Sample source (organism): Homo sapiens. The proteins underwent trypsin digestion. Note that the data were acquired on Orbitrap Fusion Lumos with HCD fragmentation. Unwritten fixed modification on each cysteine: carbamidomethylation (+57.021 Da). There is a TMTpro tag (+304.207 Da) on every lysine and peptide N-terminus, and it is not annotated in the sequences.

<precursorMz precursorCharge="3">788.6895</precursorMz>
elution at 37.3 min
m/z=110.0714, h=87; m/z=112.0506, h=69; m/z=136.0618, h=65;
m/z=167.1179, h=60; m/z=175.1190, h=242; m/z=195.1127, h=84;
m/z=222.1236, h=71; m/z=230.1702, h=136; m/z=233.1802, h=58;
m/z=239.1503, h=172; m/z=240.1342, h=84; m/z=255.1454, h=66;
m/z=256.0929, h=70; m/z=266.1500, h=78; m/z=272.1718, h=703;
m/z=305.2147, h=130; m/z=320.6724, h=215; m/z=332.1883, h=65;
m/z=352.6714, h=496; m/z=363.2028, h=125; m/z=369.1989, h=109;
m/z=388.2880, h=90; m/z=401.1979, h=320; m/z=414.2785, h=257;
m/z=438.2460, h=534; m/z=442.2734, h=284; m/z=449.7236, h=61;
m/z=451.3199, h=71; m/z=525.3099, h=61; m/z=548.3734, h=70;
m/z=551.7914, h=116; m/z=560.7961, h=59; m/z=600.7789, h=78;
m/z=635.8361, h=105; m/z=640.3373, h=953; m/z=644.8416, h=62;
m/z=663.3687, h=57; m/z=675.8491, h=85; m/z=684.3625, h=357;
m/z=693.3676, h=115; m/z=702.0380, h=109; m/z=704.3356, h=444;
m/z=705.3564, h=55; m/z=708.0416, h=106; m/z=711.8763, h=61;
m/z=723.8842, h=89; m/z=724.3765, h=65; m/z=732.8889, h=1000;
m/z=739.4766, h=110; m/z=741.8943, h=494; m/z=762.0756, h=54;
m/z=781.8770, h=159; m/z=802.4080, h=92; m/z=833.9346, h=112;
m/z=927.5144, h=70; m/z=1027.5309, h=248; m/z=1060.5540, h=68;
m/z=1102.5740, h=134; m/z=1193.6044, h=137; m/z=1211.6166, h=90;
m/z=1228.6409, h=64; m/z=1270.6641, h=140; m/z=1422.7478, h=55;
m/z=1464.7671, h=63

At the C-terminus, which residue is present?
Arginine, i.e. R.

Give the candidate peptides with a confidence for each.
{"HM[+15.9949]DPPPAPVQDRS[+79.9663]PS[+79.9663]PR": 0.99}

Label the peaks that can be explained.
imm H (110.0714) | y1 (175.1190) | y2-NH3 (255.1454) | internal-PPA (266.1500) | y2 (272.1718) | cleaved tag (305.2147) | b3^2 (352.6714) | internal-PPPA (363.2028) | b4^2 (401.1979) | a1 (414.2785) | y4-H3PO4 (438.2460) | b1 (442.2734) | b5^2 (449.7236) | b2-CH4SO (525.3099) | y10-H3PO4^2 (600.7789) | b3-CH4SO (640.3373) | b3 (704.3356) | y14-H3PO4^2 (781.8770)